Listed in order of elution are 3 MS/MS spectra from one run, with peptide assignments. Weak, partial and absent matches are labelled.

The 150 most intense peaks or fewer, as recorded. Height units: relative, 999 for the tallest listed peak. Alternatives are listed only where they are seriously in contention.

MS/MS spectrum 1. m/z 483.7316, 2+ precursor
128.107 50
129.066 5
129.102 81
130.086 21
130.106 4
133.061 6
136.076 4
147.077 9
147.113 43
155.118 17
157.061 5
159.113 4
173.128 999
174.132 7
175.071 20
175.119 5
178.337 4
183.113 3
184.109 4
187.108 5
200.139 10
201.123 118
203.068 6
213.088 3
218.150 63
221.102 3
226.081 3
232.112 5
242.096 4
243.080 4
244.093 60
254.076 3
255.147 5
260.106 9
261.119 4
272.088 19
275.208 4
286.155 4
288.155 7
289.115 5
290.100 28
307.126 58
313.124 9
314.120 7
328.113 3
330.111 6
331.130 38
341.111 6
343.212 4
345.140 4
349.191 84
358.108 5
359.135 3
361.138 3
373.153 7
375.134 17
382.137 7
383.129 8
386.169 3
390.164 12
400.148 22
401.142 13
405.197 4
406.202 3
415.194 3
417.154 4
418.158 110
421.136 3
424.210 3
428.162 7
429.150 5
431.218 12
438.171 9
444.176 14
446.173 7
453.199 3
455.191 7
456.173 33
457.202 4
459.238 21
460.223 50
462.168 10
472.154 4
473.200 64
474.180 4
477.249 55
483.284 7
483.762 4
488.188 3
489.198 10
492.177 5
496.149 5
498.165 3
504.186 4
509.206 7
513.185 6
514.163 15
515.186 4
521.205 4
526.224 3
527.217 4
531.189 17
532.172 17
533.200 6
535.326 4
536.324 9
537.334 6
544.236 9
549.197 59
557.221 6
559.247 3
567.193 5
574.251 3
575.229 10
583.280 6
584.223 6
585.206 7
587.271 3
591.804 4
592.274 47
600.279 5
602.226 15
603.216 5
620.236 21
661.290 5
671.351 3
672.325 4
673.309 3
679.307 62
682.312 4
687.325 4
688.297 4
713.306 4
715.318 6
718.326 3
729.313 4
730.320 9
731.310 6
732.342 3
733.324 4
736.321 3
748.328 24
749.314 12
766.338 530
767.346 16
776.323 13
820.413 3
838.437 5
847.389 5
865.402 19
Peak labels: 147.11 y(1) +K | 218.15 y(2) +A | 349.19 y(3) +M | 477.25 y(4) +Q | 592.27 y(5) +D | 679.31 y(6) +S | 766.34 y(7) +S | 865.40 y(8) +V | 201.12 b(2) +TV | 288.16 b(3) +S | 749.31 b(7) | 129.10 y(1)-H2O | 130.09 y(1)-NH3 | 200.14 y(2)-H2O | 459.24 y(4)-H2O | 460.22 y(4)-NH3 | 748.33 y(7)-H2O | 183.11 b(2)-H2O | 731.31 b(7)-H2O | 173.13 a(2) | 147.08 int SS-CO | 157.06 int SS-H2O | 159.11 int VS-CO | 175.07 int SS | 187.11 int VS | 203.07 int SD | 232.11 int QM-CO | 244.09 int DQ | 260.11 int QM | 272.09 int SSD-H2O | 290.10 int SSD | 375.13 int DQM | 418.16 int SSDQ | 446.17 int DQMA | 462.17 int SDQM | 130.11 y(1)-H2O isotope | 174.13 a(2) isotope | 767.35 y(7) isotope
Candidate peptides:
  TVSSDQMAK - 99%
Matched intensity: 74% | Protein: Carbonic anhydrase 3 (Ca3, P16015) | Observed mass: 965.449 Da

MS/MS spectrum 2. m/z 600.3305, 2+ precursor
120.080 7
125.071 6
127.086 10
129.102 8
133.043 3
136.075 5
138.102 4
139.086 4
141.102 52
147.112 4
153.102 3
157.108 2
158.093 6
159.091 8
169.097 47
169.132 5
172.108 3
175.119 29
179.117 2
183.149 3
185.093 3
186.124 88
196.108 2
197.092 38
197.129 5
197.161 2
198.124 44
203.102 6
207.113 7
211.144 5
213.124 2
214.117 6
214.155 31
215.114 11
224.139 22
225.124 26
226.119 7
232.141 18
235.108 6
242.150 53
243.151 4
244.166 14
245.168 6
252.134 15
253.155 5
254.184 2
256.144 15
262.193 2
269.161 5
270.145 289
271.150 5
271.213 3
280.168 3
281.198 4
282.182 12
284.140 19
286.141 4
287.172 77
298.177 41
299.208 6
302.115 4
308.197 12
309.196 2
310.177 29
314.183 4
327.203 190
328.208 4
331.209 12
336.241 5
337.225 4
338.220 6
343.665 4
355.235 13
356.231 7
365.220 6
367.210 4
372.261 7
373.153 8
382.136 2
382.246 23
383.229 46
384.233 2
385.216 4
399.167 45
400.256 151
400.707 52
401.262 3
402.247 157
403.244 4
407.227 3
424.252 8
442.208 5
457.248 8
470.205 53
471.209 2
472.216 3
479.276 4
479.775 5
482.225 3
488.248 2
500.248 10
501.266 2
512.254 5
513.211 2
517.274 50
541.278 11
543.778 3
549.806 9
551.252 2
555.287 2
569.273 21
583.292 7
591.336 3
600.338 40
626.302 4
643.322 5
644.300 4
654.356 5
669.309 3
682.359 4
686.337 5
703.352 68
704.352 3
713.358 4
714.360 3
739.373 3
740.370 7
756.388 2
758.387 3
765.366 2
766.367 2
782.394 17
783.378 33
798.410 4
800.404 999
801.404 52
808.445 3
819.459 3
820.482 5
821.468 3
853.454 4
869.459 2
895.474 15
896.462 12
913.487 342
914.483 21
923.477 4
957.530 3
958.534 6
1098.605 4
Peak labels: 175.12 y(1) +R | 232.14 y(2) +G | 331.21 y(3) +V | 402.25 y(4) +A | 517.27 y(5) +D | 703.35 y(6) +W | 800.40 y(7) +P | 400.71 y(7)++ | 913.49 y(8) +L | 457.25 y(8)++ | 1098.61 y(9) +K[+57.0215] | 549.81 y(9)++ | 287.17 b(2) +TK[+57.0215] | 400.26 b(3) +L | 798.41 b(6) +PWD | 869.46 b(7) +A | 157.11 y(1)-H2O | 158.09 y(1)-NH3 | 215.11 y(2)-NH3 | 314.18 y(3)-NH3 | 385.22 y(4)-NH3 | 500.25 y(5)-NH3 | 343.67 y(6)-NH3++ | 782.39 y(7)-H2O | 783.38 y(7)-NH3 | 895.47 y(8)-H2O | 896.46 y(8)-NH3 | 269.16 b(2)-H2O | 270.15 b(2)-NH3 | 382.25 b(3)-H2O | 383.23 b(3)-NH3 | 372.26 a(3) | 183.15 int LP-CO | 211.14 int LP | 256.14 int PW-CO | 271.21 int K[+57.0215]L-CO | 284.14 int PW | 286.14 int DAV | 299.21 int K[+57.0215]L | 302.12 int WD | 373.15 int WDA | 399.17 int PWD | 470.21 int PWDA | 472.22 int WDAV | 512.25 int LPWD | 569.27 int PWDAV | 159.09 immonium W | 271.15 b(2)-NH3 isotope | 384.23 b(3)-NH3 isotope | 401.26 b(3) isotope | 471.21 int PWDA isotope | 704.35 y(6) isotope | 801.40 y(7) isotope | 914.48 y(8) isotope
Candidate peptides:
  TK[+57.0215]LPWDAVGR - 70%
  [+57.0215]-TKLPWDAVGR - 5%
  another sequence or form - 25%
Too few site-determining ions to place the modification firmly.
Observed mass: 1198.646 Da

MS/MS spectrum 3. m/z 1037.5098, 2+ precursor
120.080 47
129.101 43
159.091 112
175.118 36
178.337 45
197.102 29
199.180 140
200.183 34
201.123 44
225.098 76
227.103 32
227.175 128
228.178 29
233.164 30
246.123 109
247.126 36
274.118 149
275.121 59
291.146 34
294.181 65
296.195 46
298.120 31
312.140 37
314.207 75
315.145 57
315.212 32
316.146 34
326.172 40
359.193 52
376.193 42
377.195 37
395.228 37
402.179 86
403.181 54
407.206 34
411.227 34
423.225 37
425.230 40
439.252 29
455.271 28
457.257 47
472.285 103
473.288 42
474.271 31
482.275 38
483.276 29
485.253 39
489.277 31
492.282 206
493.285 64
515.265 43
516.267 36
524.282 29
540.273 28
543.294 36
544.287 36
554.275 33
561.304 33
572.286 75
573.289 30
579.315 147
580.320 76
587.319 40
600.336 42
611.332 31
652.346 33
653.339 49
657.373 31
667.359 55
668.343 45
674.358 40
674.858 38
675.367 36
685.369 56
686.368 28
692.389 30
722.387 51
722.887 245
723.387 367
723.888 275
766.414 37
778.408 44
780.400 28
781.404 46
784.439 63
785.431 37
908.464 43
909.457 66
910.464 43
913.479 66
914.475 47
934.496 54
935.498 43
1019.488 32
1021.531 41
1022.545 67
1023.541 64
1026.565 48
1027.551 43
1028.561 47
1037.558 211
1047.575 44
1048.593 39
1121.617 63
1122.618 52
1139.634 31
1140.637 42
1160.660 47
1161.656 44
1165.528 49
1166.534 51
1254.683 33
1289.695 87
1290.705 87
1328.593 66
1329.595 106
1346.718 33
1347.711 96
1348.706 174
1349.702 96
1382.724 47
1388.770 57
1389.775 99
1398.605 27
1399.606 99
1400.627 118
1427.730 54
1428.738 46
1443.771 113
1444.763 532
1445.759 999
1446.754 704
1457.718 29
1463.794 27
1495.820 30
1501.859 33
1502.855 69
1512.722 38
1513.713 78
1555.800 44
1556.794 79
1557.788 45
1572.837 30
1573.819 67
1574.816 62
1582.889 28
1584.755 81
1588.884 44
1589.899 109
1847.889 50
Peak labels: 175.12 y(1) +R | 472.29 y(4) +LPS | 587.32 y(5) +D | 1165.53 y(9) | 1328.59 y(10) +Y | 1399.61 y(11) +A | 1512.72 y(12) +L | 561.30 b(6) | 543.29 b(6)-H2O | 120.08 immonium F | 159.09 immonium W | 473.29 y(4) isotope | 1166.53 y(9) isotope | 1329.60 y(10) isotope | 1513.71 y(12) isotope
Candidate peptides:
  GFATLALAYWNYDDLPSR at M+1 - 45%
  another sequence or form - 55%
Observed mass: 2073.005 Da (M+1 peak)

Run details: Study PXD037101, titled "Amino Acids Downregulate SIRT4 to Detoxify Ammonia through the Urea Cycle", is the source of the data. Sampled organism(s): Mus musculus. FASP digestion with trypsin, immunoaffinity enrichment of carbamyl-lysine peptides with a pan-anti-carbamyl lysine antibody, desalting; nanoLC C18 reversed-phase on an Orbitrap Fusion Lumos, data-dependent acquisition with HCD fragmentation. Experimental condition: material: liver; extract: carbamyl-lysine peptide immunoenrichment. Peptides were produced with trypsin as the protease. Spectra were recorded on Orbitrap Fusion Lumos using HCD fragmentation.